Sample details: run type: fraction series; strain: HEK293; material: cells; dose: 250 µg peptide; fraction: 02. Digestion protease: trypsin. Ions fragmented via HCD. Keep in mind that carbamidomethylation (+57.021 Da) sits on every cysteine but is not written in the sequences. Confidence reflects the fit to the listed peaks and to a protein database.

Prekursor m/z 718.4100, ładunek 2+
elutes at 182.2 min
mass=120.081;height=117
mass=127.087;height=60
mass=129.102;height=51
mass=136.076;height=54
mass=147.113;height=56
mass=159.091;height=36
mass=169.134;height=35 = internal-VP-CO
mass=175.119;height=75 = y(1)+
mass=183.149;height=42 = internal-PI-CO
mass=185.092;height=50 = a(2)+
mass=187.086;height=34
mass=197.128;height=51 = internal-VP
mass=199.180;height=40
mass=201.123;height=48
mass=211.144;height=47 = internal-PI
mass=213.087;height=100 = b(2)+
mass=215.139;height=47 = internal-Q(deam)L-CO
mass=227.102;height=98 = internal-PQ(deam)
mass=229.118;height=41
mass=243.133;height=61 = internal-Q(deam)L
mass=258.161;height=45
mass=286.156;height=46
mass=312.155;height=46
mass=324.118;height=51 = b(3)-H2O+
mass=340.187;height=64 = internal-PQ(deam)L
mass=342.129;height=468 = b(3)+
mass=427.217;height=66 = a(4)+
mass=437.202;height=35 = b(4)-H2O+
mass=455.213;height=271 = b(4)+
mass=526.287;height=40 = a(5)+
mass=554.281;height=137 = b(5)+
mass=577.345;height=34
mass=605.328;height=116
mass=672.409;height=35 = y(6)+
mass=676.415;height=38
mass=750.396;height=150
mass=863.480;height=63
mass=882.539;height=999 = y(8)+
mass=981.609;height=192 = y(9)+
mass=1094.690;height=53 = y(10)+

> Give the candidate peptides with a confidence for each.
DPQ(deam)LVPILIEAAR (high)